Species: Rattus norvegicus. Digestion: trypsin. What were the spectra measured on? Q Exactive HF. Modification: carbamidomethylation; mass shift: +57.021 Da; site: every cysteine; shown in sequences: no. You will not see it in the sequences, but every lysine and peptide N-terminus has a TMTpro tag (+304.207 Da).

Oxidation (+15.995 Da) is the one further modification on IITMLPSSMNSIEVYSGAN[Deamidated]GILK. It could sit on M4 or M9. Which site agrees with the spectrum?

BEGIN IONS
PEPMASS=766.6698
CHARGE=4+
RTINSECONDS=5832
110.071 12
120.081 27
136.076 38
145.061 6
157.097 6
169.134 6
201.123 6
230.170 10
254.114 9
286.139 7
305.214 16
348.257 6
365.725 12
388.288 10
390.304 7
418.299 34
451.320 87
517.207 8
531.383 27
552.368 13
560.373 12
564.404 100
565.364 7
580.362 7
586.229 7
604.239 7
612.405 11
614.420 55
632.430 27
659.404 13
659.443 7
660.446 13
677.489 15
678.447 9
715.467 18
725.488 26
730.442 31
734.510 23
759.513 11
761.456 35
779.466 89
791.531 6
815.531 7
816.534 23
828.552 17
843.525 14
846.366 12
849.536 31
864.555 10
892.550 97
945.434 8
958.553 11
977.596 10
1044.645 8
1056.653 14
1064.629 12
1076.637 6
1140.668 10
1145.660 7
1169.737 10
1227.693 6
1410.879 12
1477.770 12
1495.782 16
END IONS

What is seen for b4+ at 779.466, b5+ at 892.550 and b7+ at 1076.637 fits M4 and does not fit M9. The peptide is IITM[Oxidation]LPSSMNSIEVYSGAN[Deamidated]GILK; the site is M4.

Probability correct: 0.99
Annotated peaks:
136.076	immonium Y
145.061	internal-SG
201.123	internal-SI
286.139	internal-N[Deamidated]GI
305.214	intact tag
390.304	a1+
418.299	b1+
451.320	y1+
517.207	internal-PSSMN
531.383	b2+
564.404	y2+
604.239	internal-PSSMNS
614.420	b3-H2O+
632.430	b3+
677.489	y3+
715.467	b4-CH4SO+
734.510	y4+
761.456	b4-H2O+
779.466	b4+
828.552	b5-CH4SO+
849.536	y5+
864.555	a5+
892.550	b5+
977.596	y7+
1064.629	y8+
1076.637	b7+
1145.660	b8-H2O+
1227.693	y9+
1477.770	b11-H2O+
1495.782	b11+